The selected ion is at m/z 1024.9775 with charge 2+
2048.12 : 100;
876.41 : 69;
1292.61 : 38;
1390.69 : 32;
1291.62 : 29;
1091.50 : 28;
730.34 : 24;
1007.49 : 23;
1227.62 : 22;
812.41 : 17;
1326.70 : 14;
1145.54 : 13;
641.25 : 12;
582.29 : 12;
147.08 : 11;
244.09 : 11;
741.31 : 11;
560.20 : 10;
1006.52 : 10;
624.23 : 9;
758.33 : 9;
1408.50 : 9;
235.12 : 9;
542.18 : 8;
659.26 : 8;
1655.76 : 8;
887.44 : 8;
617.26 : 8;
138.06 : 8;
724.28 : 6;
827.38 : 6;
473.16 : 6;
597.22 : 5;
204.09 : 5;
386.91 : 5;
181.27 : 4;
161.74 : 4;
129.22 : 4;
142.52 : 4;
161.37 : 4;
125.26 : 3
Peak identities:
- 147.08: y1
- 876.41: y7
- 1091.50: y9
- 1291.62: y11
- 1390.69: y12
- 244.09: b2
- 473.16: b4
- 560.20: b5
- 659.26: b6
- 758.33: b7
- 812.41: y7-CH4SO
- 1227.62: y11-CH4SO
- 1326.70: y12-CH4SO
- 542.18: b5-H2O
- 641.25: b6-H2O
- 741.31: b7-NH3
- 617.26: internal PKM[Oxidation]DE
- 730.34: internal PKM[Oxidation]DEL
Match: NEDNSVVSLSQPKM[Oxidation]DELQ [90%]
Formula: C83H137N23O35S; Calculated mass: 2047.9368 Da; Precursor mass error: +1.8 ppm; Intensity explained: 52%; Cleavages seen: 8 of 17; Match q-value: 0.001; Source protein: Transitional endoplasmic reticulum ATPase (VCP, P55072); Protein positions: 33-50; Precursor neutral mass: 2047.940 Da; Order taken from the database: N1-E2, D3-N4, S8-L9, S10-Q11, P12-L17

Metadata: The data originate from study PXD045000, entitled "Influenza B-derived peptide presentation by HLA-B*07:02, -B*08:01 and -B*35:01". Organism of origin: Homo sapiens. Sample details: strain: C1R.B*07:02; material: B-lymphoblastoid cells; genotype: transfected with HLA-B*07:02; treatment: uninfected; extract: HLA class I peptides immunopurified with W6/32 antibody; fraction: pool 7. The analysis was done without digesting the sample with a protease. Acquisition was done on Q Exactive.